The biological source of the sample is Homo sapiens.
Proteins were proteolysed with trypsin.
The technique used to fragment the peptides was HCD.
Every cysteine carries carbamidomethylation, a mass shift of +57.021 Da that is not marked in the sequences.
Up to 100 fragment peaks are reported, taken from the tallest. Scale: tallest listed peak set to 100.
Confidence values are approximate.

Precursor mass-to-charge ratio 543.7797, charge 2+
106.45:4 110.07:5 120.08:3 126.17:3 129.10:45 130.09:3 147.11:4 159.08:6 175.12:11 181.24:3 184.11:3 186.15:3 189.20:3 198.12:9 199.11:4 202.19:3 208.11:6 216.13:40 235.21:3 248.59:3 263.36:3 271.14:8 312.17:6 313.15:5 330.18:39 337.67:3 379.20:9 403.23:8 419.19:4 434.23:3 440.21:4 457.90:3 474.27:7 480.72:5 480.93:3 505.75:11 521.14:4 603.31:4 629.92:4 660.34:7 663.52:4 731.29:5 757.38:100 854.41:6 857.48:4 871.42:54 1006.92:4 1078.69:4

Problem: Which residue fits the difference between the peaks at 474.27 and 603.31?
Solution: The gap amounts to 129.04; the matching residue is glutamate (E) at residue mass 129.04.

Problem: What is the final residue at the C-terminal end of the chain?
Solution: R, that is, arginine.

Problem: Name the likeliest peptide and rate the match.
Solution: SKNPGEALDR
Probability correct: 99%

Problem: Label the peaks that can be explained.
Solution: 175.12 is y1 +R; 403.23 is y3 +LD; 474.27 is y4 +A; 603.31 is y5 +E; 660.34 is y6 +G; 757.38 is y7 +P; 379.20 is y7^2+; 871.42 is y8 +N; 216.13 is b2 +SK; 330.18 is b3 +N; 854.41 is y8-NH3; 198.12 is b2-H2O; 199.11 is b2-NH3; 312.17 is b3-H2O; 313.15 is b3-NH3

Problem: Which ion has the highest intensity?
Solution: You are looking at y7 at m/z 757.38, which corresponds to the last 7 residues (PGEALDR), charge 1+.

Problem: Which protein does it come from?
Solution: Phosphatidylinositol 4,5-bisphosphate 3-kinase catalytic subunit delta isoform (PIK3CD, O00329), residues 861 to 870.

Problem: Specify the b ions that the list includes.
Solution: b2 and b3.

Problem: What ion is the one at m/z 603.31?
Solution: mz=603.31; ion=y5; description=the last 5 residues (EALDR), charge 1+